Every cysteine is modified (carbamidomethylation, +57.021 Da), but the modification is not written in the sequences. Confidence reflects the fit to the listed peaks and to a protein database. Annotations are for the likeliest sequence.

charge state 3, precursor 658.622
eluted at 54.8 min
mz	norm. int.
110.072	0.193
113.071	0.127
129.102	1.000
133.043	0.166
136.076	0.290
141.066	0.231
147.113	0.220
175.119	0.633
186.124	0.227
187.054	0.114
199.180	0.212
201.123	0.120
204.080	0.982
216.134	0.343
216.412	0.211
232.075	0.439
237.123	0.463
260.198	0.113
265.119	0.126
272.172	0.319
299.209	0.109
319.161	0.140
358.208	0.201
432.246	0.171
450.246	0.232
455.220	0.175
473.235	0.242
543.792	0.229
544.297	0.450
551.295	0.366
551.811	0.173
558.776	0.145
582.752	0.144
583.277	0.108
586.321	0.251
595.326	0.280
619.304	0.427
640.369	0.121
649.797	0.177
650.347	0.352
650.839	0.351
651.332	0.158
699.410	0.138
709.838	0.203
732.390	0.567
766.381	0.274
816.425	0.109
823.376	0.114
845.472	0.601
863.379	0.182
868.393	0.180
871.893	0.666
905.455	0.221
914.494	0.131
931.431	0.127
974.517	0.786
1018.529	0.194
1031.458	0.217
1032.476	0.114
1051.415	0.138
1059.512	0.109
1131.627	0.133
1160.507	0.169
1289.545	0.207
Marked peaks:
133.043: a1
136.076: Y immonium
175.119: y1
204.080: a2
232.075: b2
450.246: y4
551.295: y5
823.376: y14²⁺
863.379: y15-NH3²⁺
868.393: y8
871.893: y15²⁺
1031.458: y9
1160.507: y10
1289.545: y11
Likeliest peptide: CAPNNKEEYN(-17.03)GYTGAFR - 70%

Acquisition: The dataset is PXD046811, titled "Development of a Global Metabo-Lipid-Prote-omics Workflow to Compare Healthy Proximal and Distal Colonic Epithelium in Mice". Sample: Mus musculus. Conditions of this sample: genotype: wild type; health: healthy. The sample was digested using trypsin. Instrument = Q Exactive HF-X; fragmentation = HCD.